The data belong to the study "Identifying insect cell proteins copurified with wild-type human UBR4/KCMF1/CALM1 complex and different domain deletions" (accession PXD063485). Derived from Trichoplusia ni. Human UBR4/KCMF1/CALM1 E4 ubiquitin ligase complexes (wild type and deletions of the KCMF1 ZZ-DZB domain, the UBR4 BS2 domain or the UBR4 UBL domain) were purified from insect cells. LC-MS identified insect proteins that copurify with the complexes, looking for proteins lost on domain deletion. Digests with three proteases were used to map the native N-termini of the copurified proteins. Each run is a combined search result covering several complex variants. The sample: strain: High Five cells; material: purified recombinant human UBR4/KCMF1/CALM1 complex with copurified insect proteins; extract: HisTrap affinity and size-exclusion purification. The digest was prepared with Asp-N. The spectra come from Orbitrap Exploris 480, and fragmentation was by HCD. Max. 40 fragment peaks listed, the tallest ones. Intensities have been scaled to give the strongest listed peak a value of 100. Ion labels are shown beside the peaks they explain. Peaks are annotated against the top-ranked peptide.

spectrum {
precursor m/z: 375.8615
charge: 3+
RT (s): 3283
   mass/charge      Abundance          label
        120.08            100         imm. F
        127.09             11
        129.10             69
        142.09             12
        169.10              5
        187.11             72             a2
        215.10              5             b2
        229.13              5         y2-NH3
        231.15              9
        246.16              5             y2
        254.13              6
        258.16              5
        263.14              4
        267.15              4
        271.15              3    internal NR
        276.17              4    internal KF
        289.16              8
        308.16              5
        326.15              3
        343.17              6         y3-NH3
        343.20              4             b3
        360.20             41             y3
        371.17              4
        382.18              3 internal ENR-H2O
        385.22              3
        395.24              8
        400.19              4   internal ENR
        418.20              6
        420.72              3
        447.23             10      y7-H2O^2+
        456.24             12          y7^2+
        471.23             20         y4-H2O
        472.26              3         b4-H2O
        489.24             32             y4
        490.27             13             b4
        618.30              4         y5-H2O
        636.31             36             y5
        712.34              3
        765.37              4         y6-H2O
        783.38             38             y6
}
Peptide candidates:
1) DVKFFENRA	0.99
Elemental formula: C51H76N14O15 | Monoisotopic mass: 1124.5615 Da | Precursor mass error: +1.1 ppm | Cleavages seen: 6 of 8 | From protein: Cleavage and polyadenylation specificity factor subunit 6 (LOC113500207, A0A7E5W943) | Residues: 114-122 | Species: Trichoplusia ni | Peptide ends: one end was not made by the enzyme